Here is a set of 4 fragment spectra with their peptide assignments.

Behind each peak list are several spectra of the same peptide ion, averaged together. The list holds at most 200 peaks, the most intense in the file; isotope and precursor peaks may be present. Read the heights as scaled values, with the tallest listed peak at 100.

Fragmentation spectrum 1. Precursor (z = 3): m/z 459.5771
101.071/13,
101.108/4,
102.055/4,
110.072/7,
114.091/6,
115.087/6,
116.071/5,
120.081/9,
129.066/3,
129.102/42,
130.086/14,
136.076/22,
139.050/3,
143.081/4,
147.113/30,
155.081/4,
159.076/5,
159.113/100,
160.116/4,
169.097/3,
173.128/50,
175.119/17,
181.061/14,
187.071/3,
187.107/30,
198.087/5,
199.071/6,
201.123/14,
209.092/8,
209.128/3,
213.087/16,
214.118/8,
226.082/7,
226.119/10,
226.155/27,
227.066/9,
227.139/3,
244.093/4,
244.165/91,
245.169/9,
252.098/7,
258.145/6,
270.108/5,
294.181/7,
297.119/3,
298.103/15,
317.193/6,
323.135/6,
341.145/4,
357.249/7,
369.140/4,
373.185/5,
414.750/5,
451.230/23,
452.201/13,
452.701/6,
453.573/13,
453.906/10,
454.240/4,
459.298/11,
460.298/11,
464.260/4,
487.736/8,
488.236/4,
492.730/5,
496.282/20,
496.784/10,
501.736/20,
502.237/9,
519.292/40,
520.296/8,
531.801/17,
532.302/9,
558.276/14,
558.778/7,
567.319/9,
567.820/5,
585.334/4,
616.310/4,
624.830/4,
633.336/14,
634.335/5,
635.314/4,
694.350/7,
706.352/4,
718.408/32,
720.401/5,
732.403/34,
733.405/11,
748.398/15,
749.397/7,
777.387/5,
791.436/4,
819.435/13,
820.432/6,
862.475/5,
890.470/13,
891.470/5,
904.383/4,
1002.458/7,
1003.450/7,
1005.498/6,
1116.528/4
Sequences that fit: {"QDAAYRESVLPK": "99%"}
Theoretical neutral mass: 1375.7096 Da
Protein: Transketolase 1 (tktA, P27302)
Annotated peaks:
* 147.11 = y1
* 244.17 = y2
* 357.25 = y3
* 414.75 = y7++
* 496.28 = y8++
* 531.80 = y9++
* 567.32 = y10++
* 624.83 = y11++
* 244.09 = b2
* 129.10 = y1-H2O
* 130.09 = y1-NH3
* 226.16 = y2-H2O
* 227.14 = y2-NH3
* 226.08 = b2-H2O
* 227.07 = b2-NH3
* 297.12 = b3-H2O
* 298.10 = b3-NH3
* 369.14 = b4-NH3
* 904.38 = b8-NH3
* 452.20 = b8-H2O++
* 1002.46 = b9-H2O
* 1003.45 = b9-NH3
* 501.74 = b9-H2O++
* 1116.53 = b10-NH3
* 558.28 = b10-H2O++
* 101.07 = a1
* 453.57 = parent-H2O+++
* 373.19 = internal RES
* 101.11 = immonium K
* 102.06 = immonium E
* 136.08 = immonium Y
* 245.17 = y2 isotope
* 452.70 = b8-H2O++ isotope
* 453.91 = parent-H2O+++ isotope
* 454.24 = parent-H2O+++ 2nd isotope
* 496.78 = y8++ isotope
* 502.24 = b9-H2O++ isotope
* 532.30 = y9++ isotope
* 558.78 = b10-H2O++ isotope
* 567.82 = y10++ isotope

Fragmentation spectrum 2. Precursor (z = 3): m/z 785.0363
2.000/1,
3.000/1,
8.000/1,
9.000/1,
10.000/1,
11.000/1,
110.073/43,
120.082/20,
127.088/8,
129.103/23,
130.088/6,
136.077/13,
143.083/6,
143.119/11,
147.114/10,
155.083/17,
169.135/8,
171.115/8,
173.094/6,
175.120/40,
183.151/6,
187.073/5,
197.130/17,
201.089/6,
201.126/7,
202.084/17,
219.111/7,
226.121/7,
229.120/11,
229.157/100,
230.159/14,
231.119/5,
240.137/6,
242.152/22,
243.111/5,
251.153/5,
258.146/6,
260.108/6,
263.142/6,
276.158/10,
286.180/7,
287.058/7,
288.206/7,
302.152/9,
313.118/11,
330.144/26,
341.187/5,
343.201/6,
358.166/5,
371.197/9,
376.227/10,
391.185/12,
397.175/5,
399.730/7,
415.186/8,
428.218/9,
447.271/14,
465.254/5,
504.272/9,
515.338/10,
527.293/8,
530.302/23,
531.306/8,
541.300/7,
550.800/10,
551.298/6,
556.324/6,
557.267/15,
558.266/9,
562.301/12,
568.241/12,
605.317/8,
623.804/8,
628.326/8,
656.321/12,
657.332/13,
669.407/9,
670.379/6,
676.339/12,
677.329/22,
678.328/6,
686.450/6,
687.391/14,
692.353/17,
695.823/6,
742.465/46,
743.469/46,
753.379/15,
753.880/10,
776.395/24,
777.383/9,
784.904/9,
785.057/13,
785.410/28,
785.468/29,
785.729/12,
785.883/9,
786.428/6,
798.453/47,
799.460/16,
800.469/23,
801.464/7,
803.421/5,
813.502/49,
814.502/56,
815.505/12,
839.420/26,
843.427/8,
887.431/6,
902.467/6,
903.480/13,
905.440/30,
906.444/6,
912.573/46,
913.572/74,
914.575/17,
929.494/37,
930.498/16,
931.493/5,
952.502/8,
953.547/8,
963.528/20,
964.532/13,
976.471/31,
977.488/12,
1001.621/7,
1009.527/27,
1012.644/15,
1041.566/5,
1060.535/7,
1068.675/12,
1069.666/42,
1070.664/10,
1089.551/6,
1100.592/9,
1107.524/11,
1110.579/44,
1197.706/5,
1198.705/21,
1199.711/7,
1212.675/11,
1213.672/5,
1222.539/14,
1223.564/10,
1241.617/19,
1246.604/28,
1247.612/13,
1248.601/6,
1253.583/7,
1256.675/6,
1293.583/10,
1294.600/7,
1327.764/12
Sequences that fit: {"RALNTLEMMADMAEVDDSGKR": "99%"}
Theoretical neutral mass: 2352.0872 Da
Protein: Replication-associated recombination protein A (rarA, P0AAZ4)
Annotated peaks:
* 175.12 = y1
* 447.27 = y4
* 562.30 = y5
* 677.33 = y6
* 776.40 = y7
* 905.44 = y8
* 976.47 = y9
* 1107.52 = y10
* 1222.54 = y11
* 1293.58 = y12
* 556.32 = b5
* 669.41 = b6
* 798.45 = b7
* 399.73 = b7++
* 929.49 = b8
* 465.25 = b8++
* 1060.54 = b9
* 1246.60 = b11
* 623.80 = b11++
* 887.43 = y8-H2O
* 415.19 = internal AEVD
* 678.33 = y6 isotope
* 799.46 = b7 isotope
* 906.44 = y8 isotope
* 930.50 = b8 isotope
* 931.49 = b8 2nd isotope
* 977.49 = y9 isotope
* 1247.61 = b11 isotope
* 1248.60 = b11 2nd isotope
* 1294.60 = y12 isotope

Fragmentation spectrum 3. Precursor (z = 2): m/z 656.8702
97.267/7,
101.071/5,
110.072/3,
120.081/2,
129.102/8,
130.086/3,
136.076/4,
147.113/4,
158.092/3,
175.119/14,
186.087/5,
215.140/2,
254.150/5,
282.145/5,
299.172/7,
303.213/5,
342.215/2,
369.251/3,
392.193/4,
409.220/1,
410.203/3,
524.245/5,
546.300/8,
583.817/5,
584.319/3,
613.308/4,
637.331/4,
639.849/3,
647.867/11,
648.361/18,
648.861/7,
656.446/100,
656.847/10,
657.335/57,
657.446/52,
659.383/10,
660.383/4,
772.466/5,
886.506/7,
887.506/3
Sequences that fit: {"QGLQNLLNERK": "99%"}
Theoretical neutral mass: 1311.7259 Da
Protein: Curli production assembly/transport component CsgG (csgG, P0AEA2)
Annotated peaks:
* 147.11 = y1
* 303.21 = y2
* 546.30 = y4
* 659.38 = y5
* 772.47 = y6
* 886.51 = y7
* 186.09 = b2
* 299.17 = b3
* 583.82 = b10++
* 129.10 = y1-H2O
* 130.09 = y1-NH3
* 282.15 = b3-NH3
* 409.22 = b4-H2O
* 410.20 = b4-NH3
* 524.25 = b5-NH3
* 637.33 = b6-NH3
* 101.07 = a1
* 158.09 = a2
* 647.87 = parent-H2O++
* 648.36 = parent-NH3++
* 584.32 = b10++ isotope
* 648.86 = parent-NH3++ isotope
* 660.38 = y5 isotope
* 887.51 = y7 isotope

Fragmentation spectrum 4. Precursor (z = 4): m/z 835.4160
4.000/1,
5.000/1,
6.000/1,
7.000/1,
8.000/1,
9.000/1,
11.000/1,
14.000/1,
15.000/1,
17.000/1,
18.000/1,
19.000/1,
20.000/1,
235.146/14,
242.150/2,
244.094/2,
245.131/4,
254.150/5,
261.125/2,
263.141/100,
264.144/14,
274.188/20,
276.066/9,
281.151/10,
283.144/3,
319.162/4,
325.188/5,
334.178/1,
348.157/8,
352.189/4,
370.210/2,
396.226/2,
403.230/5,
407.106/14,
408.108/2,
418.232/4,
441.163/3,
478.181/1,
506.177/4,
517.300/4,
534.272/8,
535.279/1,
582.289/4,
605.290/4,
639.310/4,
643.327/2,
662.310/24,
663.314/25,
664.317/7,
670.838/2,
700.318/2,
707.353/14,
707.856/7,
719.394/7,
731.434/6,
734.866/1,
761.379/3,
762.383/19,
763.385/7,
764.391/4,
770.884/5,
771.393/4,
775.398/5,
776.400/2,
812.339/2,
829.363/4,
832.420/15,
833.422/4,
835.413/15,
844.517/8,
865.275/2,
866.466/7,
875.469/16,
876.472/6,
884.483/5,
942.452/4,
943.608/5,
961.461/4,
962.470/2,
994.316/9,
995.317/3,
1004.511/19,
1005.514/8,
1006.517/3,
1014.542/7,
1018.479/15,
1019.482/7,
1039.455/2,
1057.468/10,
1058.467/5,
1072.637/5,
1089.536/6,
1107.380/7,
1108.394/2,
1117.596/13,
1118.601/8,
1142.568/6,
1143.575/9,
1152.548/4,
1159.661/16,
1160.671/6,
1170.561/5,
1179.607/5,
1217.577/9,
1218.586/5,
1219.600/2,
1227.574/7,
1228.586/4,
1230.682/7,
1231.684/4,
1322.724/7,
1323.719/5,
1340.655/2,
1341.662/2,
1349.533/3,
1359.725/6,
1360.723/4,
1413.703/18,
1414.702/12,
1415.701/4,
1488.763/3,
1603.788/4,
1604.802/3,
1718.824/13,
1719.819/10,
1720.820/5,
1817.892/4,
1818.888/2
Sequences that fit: {"QVDDLEELDIGIQAMAAIPVGAAGEGIGESDVR": "99%"}
Theoretical neutral mass: 3337.6348 Da
Protein: Regulator of ribonuclease activity A (rraA, P0A8R0)
Annotated peaks:
* 274.19 = y2
* 605.29 = y5
* 662.31 = y6
* 775.40 = y7
* 832.42 = y8
* 961.46 = y9
* 1018.48 = y10
* 1089.54 = y11
* 1217.58 = y13
* 1413.70 = y15
* 707.35 = y15++
* 700.32 = b6
* 829.36 = b7
* 942.45 = b8
* 1057.47 = b9
* 1170.56 = b10
* 1227.57 = b11
* 1340.66 = b12
* 1142.57 = y12-H2O
* 441.16 = b4-NH3
* 812.34 = b7-NH3
* 1039.46 = b9-H2O
* 1152.55 = b10-H2O
* 835.41 = parent++++
* 244.09 = internal GEG
* 254.15 = internal PVG
* 325.19 = internal PVGA
* 370.21 = internal GIQA
* 396.23 = internal PVGAA
* 707.86 = y15++ isotope
* 776.40 = y7 isotope
* 833.42 = y8 isotope
* 962.47 = y9 isotope
* 1019.48 = y10 isotope
* 1058.47 = b9 isotope
* 1218.59 = y13 isotope
* 1219.60 = y13 2nd isotope
* 1228.59 = b11 isotope
* 1341.66 = b12 isotope
* 1414.70 = y15 isotope
* 1415.70 = y15 2nd isotope

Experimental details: The sample material stems from Escherichia coli. The fragmentation method was HCD.